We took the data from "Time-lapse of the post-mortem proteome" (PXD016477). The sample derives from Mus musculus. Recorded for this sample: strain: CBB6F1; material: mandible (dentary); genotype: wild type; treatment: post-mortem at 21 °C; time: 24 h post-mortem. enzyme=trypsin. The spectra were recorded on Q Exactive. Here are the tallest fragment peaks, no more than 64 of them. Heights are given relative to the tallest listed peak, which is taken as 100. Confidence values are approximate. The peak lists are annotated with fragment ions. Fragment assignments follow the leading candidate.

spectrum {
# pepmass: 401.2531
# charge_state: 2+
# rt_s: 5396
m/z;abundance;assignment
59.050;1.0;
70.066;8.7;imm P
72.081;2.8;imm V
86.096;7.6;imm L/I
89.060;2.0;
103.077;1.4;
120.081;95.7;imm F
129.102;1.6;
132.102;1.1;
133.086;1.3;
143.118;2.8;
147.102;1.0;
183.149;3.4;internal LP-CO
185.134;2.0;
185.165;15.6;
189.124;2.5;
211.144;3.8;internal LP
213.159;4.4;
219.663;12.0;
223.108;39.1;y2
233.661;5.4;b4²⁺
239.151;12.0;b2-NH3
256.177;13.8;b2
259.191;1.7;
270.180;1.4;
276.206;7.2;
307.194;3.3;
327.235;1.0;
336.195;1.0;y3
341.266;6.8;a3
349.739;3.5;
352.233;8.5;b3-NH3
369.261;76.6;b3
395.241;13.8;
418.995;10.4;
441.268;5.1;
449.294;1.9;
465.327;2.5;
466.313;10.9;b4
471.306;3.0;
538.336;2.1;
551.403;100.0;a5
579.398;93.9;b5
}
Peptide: VRLPLFG (prob. 0.80) / something else (prob. 0.20)
Neutral mass: 800.492 Da